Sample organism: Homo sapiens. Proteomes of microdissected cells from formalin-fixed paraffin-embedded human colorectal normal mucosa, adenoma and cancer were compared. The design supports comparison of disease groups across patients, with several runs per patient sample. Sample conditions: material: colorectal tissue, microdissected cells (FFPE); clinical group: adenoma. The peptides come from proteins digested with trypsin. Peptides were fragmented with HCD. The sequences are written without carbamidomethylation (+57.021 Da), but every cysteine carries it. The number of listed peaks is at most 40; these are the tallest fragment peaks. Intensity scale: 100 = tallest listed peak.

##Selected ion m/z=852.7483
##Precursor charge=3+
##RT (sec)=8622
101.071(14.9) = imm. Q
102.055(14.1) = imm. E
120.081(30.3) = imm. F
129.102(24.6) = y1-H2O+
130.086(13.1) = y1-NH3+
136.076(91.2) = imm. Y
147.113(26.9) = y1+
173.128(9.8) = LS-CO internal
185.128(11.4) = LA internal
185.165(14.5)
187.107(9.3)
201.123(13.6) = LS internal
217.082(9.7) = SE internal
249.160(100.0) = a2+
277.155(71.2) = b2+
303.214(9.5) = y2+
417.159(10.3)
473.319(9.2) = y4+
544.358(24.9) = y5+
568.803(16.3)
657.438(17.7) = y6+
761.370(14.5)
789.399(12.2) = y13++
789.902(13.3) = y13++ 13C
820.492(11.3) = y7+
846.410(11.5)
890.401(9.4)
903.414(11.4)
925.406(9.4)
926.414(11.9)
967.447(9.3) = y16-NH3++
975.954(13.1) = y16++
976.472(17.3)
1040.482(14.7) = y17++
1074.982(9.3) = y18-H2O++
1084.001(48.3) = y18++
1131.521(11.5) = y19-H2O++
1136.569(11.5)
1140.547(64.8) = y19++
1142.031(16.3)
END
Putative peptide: YLLSEEEDHFSEEQYLAAVRK (confident)
Chemical formula: C114H170N28O39
Monoisotopic mass: 2555.2180 Da
Precursor mass error: +2.0 ppm
Bonds covered: 11 of 20
Measured neutral mass: 2555.223 Da
Stretches of unproven order: Y1-L2, E6-D8, H9-Q14, A18-V19